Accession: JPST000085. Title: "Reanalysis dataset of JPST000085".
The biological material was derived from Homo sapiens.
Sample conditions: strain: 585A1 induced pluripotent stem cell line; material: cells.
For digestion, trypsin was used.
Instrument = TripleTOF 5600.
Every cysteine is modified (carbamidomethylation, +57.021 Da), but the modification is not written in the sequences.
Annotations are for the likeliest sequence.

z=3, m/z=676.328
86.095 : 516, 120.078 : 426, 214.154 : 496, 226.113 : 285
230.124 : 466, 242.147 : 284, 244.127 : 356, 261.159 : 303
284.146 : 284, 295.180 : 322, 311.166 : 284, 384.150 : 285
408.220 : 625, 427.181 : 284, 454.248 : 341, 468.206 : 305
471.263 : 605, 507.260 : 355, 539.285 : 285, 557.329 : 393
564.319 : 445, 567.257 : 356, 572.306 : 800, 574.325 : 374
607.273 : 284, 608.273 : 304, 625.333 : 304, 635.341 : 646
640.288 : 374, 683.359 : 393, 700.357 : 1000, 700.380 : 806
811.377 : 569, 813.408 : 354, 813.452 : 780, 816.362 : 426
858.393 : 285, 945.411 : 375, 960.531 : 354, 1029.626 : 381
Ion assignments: 261.16: y2, 408.22: y3, 564.32: y5, 635.34: y6, 242.15: b2, 811.38: b7, 244.13: y2-NH3, 607.27: b6-H2O, 608.27: b6-NH3, 214.15: a2, 384.15: internal PNGD, 86.10: L/I immonium, 120.08: F immonium
Top candidate: QLPNGDWPQENIAGVFNK
Match confidence: 0.90
Calculated monoisotopic mass: 2025.9908 Da | Intensity explained: 32% | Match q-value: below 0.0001 | Source protein: Lanosterol synthase (LSS, P48449) | Location: 681-698